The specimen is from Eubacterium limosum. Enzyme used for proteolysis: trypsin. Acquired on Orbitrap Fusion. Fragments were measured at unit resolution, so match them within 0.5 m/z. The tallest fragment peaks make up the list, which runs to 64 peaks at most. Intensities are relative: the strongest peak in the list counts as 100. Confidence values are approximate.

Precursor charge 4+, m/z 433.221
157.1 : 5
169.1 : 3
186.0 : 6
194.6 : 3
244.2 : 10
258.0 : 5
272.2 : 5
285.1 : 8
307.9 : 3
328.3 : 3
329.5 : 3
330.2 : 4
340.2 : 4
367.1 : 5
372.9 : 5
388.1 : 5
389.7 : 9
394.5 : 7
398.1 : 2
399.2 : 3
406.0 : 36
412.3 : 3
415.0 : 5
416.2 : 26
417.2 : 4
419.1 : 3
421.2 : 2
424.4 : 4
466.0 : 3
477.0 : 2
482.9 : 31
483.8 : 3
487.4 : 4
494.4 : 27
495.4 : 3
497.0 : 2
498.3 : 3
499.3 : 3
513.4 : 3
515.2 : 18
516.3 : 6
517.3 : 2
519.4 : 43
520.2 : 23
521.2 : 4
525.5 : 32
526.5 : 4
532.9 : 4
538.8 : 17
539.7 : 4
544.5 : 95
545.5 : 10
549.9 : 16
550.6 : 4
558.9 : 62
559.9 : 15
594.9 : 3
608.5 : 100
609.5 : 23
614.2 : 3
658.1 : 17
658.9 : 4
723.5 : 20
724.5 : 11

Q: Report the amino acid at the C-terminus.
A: K = lysine.

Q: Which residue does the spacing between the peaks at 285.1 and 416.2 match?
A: Difference 131.1, in line with methionine (M) (residue mass 131.0).

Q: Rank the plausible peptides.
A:
1. VGQMVVEGHLHHC(+57.02)VK: near certain

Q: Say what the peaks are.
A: 157.1: b2; 285.1: b3; 406.0: y3; 416.2: b4; 417.2: b4 13C; 482.9: y12(3+); 494.4: y8(2+); 515.2: b5; 516.3: b5 13C; 525.5: y13(3+) or b10(2+); 544.5: y14(3+); 549.9: y9-18(2+); 558.9: y9(2+); 608.5: y10(2+); 614.2: b6; 658.1: y11(2+); 723.5: y12(2+)

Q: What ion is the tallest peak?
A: What appears at m/z 608.5 is y10(2+), namely the last 10 residues (VEGHLHHCVK), charge 2+.

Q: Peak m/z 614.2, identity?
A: For m/z 614.2, the assignment is b6: the first 6 residues (VGQMVV), charge 1+.